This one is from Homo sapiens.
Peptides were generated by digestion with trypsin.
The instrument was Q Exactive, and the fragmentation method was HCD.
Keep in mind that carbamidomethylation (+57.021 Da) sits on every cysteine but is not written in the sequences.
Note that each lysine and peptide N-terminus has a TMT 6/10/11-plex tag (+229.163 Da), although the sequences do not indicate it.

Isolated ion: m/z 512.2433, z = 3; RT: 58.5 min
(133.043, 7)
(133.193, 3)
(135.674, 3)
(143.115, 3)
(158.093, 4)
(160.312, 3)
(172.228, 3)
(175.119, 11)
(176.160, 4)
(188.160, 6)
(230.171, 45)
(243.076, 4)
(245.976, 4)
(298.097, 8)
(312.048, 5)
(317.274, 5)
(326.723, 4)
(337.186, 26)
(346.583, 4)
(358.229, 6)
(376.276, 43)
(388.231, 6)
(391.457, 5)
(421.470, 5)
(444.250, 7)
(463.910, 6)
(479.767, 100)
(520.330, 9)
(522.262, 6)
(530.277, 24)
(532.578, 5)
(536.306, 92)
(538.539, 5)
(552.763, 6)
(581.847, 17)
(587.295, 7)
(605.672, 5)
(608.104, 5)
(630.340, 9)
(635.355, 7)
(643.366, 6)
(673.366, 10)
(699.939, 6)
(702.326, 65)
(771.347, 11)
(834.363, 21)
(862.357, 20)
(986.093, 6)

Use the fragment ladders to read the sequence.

The precursor sits at m/z 512.2433 with charge 3+, so the neutral mass is 1533.708 Da.

y series from the C-terminal end, starting value H2O + H+ (19.018):
y1 376.276: +357.258 = K(+229.16)
y2 536.306: +160.030 = C(+57.02)
y3 673.366: +137.060 = H
From: last y ion; to: whole peptide (MH+); difference: 861.35 = an unread stretch

b series from the N-terminal end, starting value H+ (1.007):
b1 358.229: +357.222 = Q with the terminal +229.16
b3 530.277: +172.048 = maybe D + G; order not shown
b4 587.295: +57.018 = G
b5 702.326: +115.031 = D
b6 862.357: +160.031 = C(+57.02)
Remainder from the last b ion to MH+ minus water: 654.35 = an unread stretch

Result: Q[172.048]GDCHCK, incomplete where a mass is shown.

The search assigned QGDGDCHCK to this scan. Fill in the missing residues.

172.048 = GD (calculated 172.048)
The peptide's calculated mass is 1533.707 Da.

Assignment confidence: very strong
Peak identities: immonium C(cam) at 133.043; intact tag at 230.171; int(CH) at 298.097; y3++ at 337.186; b1+ at 358.229; y1+ at 376.276; b3+ at 530.277; y2+ at 536.306; b4+ at 587.295; y3+ at 673.366; b5+ at 702.326; a6+ at 834.363; b6+ at 862.357